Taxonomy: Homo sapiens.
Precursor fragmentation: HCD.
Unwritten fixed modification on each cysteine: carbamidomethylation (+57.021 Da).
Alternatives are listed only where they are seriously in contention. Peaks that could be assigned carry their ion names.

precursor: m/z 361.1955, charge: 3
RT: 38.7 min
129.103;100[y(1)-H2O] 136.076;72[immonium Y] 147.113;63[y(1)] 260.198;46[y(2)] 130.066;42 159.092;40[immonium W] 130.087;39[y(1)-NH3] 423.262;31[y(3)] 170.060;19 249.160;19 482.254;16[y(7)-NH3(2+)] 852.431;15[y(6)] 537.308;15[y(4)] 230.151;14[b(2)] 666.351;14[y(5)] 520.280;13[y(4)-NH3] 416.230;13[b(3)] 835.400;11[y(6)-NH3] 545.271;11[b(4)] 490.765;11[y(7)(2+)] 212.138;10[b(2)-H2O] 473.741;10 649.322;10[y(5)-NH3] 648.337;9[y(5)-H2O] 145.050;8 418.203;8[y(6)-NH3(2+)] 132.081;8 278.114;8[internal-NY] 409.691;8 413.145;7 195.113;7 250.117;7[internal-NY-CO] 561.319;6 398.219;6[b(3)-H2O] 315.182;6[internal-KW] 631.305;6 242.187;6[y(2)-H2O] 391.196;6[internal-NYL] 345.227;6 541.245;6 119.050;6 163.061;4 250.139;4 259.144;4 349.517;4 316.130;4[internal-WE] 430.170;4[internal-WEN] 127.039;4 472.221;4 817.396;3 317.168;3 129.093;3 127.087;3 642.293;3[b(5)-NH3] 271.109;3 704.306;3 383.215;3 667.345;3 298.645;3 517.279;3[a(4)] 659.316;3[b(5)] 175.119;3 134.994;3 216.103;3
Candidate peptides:
#1 TKWENYLK (firm)
Matched intensity: 74%; Bonds covered: 7 of 7; From protein: ADP-ribosylhydrolase ARH1 (ADPRH, P54922); Protein positions: 225-232; Organism: Homo sapiens; Order not fixed by the main ion series: none